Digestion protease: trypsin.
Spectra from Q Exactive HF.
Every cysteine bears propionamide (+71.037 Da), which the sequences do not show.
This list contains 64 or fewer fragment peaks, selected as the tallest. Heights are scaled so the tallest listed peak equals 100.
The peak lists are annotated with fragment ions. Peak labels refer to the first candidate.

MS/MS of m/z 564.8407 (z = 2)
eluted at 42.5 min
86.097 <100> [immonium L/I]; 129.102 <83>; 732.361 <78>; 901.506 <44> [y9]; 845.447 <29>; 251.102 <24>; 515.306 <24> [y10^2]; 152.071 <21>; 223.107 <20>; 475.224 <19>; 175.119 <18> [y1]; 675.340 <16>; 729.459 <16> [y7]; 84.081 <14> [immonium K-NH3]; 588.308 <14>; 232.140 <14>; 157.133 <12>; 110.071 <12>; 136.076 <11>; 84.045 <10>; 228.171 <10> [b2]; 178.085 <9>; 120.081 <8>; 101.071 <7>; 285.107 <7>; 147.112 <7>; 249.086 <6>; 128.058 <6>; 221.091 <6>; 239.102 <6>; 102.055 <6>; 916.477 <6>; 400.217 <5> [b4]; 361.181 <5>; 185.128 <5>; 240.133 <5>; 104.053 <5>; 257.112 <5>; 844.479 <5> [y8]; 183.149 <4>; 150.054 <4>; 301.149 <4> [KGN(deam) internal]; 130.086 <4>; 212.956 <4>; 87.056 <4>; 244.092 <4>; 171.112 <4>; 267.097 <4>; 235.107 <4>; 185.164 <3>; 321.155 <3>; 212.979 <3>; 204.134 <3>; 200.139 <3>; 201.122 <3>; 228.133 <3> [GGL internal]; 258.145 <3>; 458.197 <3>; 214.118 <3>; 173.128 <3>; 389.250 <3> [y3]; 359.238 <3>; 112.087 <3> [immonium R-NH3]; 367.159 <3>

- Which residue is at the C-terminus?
  Arginine, symbol R.

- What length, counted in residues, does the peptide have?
  It contains 11 residues.

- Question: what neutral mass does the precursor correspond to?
  The m/z less the proton mass (1.00728), all multiplied by 2, is 1127.667 Da.

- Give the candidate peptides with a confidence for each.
  VKGN(deam)GGLILTR [very high, 99%]

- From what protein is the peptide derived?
  D-aspartate oxidase (DDO, P31228), residues 154 to 164.

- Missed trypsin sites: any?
  1, on the C-terminal side of K2.